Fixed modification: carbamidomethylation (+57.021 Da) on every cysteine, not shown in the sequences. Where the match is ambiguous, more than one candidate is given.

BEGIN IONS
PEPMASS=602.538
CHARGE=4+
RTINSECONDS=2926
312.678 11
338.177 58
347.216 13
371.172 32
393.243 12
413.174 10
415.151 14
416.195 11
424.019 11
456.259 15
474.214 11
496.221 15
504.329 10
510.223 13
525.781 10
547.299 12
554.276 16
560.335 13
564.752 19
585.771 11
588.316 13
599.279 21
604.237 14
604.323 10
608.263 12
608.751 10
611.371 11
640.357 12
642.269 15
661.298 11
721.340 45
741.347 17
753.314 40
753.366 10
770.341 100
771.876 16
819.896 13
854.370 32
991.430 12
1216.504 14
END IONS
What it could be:
  PLCIDGNPVLLSHHNVMGDYR (near certain)
Mods: only the fixed ones | Precursor neutral mass: 2406.123 Da | Termini: one end was not made by the enzyme
Ion assignments: y2 = 338.18; b3 = 371.17; y8++ = 496.22; y4 = 510.22; y9++ = 564.75; b5 = 599.28; y10++ = 608.26; y12++ = 721.34; b7-NH3 = 753.31; b7 = 770.34; y7 = 854.37; y8 = 991.43

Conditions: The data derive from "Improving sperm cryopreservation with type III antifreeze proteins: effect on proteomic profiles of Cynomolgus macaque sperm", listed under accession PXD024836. Experimental condition: organism: Macaca fascicularis; material: sperm. Protein digestion was performed with trypsin. Mass spectrometer used: timsTOF Pro.